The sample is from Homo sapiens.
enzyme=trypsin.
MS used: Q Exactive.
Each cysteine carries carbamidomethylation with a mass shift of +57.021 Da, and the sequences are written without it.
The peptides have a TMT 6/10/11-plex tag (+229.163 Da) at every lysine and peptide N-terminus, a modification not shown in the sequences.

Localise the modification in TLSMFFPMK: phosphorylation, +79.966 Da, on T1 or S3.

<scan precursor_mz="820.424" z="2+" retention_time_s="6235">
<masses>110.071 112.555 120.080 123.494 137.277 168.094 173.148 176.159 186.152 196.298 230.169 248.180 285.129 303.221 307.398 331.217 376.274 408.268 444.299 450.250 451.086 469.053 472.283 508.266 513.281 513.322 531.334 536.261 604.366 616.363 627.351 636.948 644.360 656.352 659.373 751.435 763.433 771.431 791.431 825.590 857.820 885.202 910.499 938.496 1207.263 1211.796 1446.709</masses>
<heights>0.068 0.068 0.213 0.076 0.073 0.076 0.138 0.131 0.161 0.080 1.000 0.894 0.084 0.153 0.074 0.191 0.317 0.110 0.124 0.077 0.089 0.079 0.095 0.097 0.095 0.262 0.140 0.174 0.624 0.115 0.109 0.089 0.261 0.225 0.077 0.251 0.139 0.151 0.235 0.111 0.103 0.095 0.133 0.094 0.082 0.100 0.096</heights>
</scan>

The position is S3, as in TLS[Phospho]MFFPMK. It is S3, and not T1, that fits b1+ at 331.217 and b2+ at 444.299.

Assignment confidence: confident
Assigned peaks:
- 230.17: intact tag
- 604.37: y3+
- 376.27: y1+
- 513.32: b3-H3PO4+
- 644.36: b4-H3PO4+
- 751.44: y4+
- 791.43: b5-H3PO4+
- 120.08: Imm-F
- 331.22: b1+
- 303.22: a1+
- 771.43: parent-H3PO4++
- 444.30: b2+
- 938.50: b6-H3PO4+